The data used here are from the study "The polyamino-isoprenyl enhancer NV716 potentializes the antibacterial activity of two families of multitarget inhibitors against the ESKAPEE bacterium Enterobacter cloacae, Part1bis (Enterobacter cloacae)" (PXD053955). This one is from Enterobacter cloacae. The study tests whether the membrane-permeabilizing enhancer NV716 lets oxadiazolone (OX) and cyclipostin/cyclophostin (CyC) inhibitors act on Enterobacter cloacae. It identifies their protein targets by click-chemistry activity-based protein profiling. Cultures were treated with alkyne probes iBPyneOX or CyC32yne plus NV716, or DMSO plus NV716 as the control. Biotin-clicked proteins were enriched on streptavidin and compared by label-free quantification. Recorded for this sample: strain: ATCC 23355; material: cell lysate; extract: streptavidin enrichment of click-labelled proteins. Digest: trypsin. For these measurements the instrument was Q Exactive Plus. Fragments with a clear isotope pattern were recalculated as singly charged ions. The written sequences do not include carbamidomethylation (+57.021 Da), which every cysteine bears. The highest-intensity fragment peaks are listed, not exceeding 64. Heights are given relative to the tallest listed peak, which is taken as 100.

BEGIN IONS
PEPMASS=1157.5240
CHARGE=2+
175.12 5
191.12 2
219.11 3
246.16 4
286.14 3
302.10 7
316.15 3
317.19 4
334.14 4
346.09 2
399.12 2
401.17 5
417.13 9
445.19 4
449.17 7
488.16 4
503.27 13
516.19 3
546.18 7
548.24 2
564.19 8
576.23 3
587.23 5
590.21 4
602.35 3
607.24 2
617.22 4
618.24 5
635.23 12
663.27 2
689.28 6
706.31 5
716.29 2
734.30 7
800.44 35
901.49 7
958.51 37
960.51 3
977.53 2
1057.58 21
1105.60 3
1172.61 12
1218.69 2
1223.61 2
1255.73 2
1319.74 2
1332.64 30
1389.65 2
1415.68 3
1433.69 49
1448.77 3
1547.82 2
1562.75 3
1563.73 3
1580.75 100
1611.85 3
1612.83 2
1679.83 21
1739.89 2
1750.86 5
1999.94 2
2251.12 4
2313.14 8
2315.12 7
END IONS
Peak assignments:
y(1) 175.12
y(2) 246.16
y(3) 317.19
y(4) 503.27
y(5) 602.35
y(7) 800.44
y(8) 901.49
y(9) 958.51
y(10) 1057.58
y(11) 1172.61
y(12) 1332.64
y(13) 1433.69
y(14) 1580.75
y(15) 1679.83
y(16) 1750.86
b(2) 219.11
b(3) 334.14
b(4) 449.17
b(5) 564.19
b(6) 635.23
b(7) 734.30
y(13)-H2O 1415.68
y(14)-H2O 1562.75
y(14)-NH3 1563.73
b(5)-H2O 546.18
b(6)-H2O 617.22
b(7)-H2O 716.29
a(2) 191.12
a(6) 607.24
a(7) 706.31
internal-DAV 286.14
internal-ADD 302.10
internal-DDD 346.09
internal-DDAV 401.17
internal-ADDD 417.13
Sequences that fit:
1) FADDDAVFTCDVGTPTVWAAR	99%
Molecular formula: C102H148N26O34S | Protein: Pyruvate dehydrogenase [ubiquinone] (poxB, A0A7H8UIT5) | Location: 369-389 | Protein's organism: Enterobacter cloacae | Order not shown by the fragments: F1-A2, P15-T16